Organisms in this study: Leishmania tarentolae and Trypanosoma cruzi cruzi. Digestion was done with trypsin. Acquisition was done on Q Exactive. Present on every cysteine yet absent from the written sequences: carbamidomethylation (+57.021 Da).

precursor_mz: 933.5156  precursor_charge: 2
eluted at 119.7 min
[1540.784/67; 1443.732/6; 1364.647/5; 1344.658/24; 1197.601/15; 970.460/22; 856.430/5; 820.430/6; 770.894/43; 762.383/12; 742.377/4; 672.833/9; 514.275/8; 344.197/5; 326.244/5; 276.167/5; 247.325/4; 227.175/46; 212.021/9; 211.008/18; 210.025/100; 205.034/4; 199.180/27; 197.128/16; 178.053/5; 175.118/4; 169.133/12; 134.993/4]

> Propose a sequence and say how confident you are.
IIVPVFNLNNEVTHTR
ID confidence: confident

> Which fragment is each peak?
1540.784 → y13
227.175 → b2
770.894 → y13++
199.180 → a2
1344.658 → y11
970.460 → y8
197.128 → int(VP)
1197.601 → y10
762.383 → y13-NH3++
169.133 → int(VP-CO)
672.833 → y11++
514.275 → y4
820.430 → y14++
1443.732 → y12
326.244 → b3
276.167 → y2
856.430 → y7
344.197 → int(PVF)
175.118 → y1
742.377 → y6